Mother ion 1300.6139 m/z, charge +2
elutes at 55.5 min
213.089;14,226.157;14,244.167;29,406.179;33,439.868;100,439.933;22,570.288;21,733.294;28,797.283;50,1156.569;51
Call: [Gln->pyro-Glu]-QFFM[Oxidation]EDIVLANHPDIFNPDNPK
Reliability: 60%
Next best: another sequence or form (40%)
Precursor neutral mass: 2599.213 Da
Matched peaks: 213.089 (int(PD)), 226.157 (y2-H2O), 244.167 (y2), 406.179 (b3), 570.288 (y5), 797.283 (b6), 1156.569 (y10)

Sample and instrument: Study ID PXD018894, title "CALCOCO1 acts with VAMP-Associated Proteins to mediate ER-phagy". Taxon: Homo sapiens. Experimental condition: strain: Flp-In T-REx HEK293; material: cell lysate; genotype: stable expression of EGFP-CALCOCO1; treatment: bait: EGFP-CALCOCO1; extract: GFP immunoprecipitate. The proteins had been digested by trypsin. Instrument: Q Exactive, HCD.